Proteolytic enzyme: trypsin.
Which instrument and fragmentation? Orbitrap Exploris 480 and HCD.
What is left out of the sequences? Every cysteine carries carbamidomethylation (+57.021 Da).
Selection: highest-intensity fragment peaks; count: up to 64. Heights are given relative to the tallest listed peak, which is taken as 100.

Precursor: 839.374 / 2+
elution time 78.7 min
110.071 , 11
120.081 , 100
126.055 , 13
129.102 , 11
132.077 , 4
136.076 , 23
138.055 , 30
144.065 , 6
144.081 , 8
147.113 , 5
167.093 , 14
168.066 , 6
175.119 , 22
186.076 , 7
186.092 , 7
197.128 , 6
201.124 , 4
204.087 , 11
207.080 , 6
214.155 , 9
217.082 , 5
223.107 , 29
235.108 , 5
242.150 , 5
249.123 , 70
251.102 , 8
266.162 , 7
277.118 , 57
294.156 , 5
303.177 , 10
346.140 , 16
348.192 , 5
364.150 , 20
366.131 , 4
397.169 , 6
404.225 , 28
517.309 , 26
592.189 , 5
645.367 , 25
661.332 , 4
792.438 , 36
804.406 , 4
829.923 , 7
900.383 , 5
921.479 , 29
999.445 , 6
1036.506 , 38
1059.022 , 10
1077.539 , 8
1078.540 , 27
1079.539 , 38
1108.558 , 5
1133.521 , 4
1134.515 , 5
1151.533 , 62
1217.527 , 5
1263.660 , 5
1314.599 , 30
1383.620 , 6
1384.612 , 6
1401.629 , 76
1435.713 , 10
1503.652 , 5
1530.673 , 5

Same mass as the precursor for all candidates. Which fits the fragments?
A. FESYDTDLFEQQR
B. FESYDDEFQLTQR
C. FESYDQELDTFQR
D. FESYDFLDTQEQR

B fits best.

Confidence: 99%
Peak annotations:
F immonium: 120.08
Y immonium: 136.08
y1: 175.12
QL-CO internal: 214.16
ES internal: 217.08
SY-CO internal: 223.11
QL internal: 242.15
a2: 249.12
SY internal: 251.10
b2: 277.12
y2: 303.18
b3-H2O: 346.14
b3: 364.15
SYD internal: 366.13
y3: 404.23
y4: 517.31
y5: 645.37
y6: 792.44
y7: 921.48
y8: 1036.51
y9-H2O: 1133.52
y9-NH3: 1134.52
y9: 1151.53
y10: 1314.60
y11-H2O: 1383.62
y11-NH3: 1384.61
y11: 1401.63
y12: 1530.67